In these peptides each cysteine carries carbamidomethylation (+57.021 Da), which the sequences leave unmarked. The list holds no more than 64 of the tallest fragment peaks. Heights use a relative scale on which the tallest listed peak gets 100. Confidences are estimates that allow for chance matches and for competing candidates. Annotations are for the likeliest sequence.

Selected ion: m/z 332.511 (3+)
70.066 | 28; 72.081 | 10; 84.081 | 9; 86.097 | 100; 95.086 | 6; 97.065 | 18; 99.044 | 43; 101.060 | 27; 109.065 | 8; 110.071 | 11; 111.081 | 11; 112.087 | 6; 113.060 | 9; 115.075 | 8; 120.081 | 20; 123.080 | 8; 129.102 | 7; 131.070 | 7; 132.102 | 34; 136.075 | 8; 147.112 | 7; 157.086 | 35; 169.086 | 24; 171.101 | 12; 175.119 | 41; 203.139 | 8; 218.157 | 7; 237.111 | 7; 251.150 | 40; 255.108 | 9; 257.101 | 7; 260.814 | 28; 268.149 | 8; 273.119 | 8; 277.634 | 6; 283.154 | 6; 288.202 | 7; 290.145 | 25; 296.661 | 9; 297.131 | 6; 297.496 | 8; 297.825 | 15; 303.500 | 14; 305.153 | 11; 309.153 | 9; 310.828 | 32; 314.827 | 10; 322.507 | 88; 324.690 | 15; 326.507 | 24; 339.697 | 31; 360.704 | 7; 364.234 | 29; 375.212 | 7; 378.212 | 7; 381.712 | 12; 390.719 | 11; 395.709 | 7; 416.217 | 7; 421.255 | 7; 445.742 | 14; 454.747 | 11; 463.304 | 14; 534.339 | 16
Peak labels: nothing assigned
Rank 1: not identified
Neutral mass: 994.511 Da

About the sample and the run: Organism: Mus musculus. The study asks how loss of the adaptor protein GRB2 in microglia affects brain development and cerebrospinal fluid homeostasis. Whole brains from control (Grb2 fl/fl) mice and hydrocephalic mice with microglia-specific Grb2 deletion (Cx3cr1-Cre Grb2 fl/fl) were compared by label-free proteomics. Conditions of this sample: material: whole brain; genotype: wild type (Grb2 fl/fl control). The proteins underwent trypsin digestion. These are HCD spectra acquired on Q Exactive Plus.